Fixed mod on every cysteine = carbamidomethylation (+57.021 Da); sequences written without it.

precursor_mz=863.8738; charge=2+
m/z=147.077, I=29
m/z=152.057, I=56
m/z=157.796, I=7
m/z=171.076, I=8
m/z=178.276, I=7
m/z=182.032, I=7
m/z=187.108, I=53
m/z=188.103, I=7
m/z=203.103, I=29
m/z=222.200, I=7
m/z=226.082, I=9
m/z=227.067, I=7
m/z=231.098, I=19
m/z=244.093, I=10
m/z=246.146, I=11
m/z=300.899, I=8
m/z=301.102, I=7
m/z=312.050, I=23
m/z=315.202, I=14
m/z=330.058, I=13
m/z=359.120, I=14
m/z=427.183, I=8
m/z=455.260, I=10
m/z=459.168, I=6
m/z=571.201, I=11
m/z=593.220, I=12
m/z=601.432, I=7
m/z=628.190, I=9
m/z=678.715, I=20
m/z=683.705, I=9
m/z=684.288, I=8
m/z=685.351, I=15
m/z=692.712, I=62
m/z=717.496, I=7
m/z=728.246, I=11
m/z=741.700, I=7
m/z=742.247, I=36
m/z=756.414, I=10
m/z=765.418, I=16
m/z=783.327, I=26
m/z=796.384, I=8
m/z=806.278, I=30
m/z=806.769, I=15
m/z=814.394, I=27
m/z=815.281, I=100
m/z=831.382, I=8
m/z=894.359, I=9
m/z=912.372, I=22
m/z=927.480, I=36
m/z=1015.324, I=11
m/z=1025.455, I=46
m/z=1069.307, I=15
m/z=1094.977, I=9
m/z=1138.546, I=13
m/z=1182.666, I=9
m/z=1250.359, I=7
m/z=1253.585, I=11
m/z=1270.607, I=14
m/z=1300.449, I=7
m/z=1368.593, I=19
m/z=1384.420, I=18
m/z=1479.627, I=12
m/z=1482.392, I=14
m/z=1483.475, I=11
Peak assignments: 315.20: y3+ | 783.33: y7+ | 912.37: y8+ | 1025.46: y9+ | 1138.55: y10+ | 1368.59: y12+ | 231.10: b2+ | 455.26: y5-H3PO4+ | 685.35: y7-H3PO4+ | 814.39: y8-H3PO4+ | 894.36: y8-H2O+ | 927.48: y9-H3PO4+ | 1270.61: y12-H3PO4+ | 1479.63: y13-NH3+ | 571.20: b5-H2O+ | 684.29: b6-H2O+ | 203.10: a2+ | 359.12: int(QDD)
Interpretation: TEQDDILETEAS(+79.97)PAK (prob. 98%)
PTMs: phosphorylation on S12 | Calculated mass: 1725.7346 Da | Mass error: -0.9 ppm | Observed mass: 1725.733 Da | Order not fixed by the main ion series: T1-E2, T9-S12, P13-K15

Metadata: Species listed for the study: Saccharomyces cerevisiae and Homo sapiens. Conditions of this sample: extract: phosphopeptides (Fe(III)-IMAC enrichment). Acquisition instrument: Orbitrap Fusion Lumos.